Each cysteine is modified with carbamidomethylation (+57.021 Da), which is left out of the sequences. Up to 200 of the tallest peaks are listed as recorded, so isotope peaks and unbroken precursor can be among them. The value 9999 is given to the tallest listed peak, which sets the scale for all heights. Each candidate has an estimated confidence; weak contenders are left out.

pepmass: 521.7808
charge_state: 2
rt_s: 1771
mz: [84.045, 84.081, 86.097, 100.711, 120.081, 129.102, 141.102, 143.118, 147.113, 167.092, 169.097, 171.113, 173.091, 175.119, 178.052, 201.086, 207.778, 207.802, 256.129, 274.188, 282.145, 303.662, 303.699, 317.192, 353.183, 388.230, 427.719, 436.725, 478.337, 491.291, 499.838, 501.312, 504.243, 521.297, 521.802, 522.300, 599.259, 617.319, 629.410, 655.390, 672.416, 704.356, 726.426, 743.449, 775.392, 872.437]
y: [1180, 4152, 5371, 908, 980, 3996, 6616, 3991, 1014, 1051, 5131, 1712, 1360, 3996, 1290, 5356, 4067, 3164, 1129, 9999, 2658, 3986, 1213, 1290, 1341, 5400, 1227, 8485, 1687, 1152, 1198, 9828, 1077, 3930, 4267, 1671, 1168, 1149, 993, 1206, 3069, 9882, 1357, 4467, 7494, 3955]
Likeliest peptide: VAPASLDDVR
Match probability: 99%
Mass error: +1.5 ppm
Explained intensity: 47%
Cleavages seen: 7 of 9
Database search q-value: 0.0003
Fragment annotation: 86.097 imm L/I; 141.102 int AP-28; 143.118 a2; 169.097 int AP; 171.113 b2; 175.119 y1; 256.129 int PAS; 274.188 y2; 427.719 y8-18(2+); 436.725 y8(2+); 504.243 y4; 617.319 y5; 704.356 y6; 775.392 y7; 872.437 y8

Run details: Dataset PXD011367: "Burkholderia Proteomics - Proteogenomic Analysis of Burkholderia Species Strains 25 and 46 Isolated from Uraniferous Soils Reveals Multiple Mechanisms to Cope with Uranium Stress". Species: Burkholderia sp. H5.7(2011). Experimental condition: strain: SRS-46; genome: SAMN08567954; material: cells; treatment: uranyl nitrate; dose: 1000 µM uranium; time: 1 day; medium: 4 M medium with 0.04% yeast extract. Digest: trypsin. The experiment used Q Exactive as its mass spectrometer.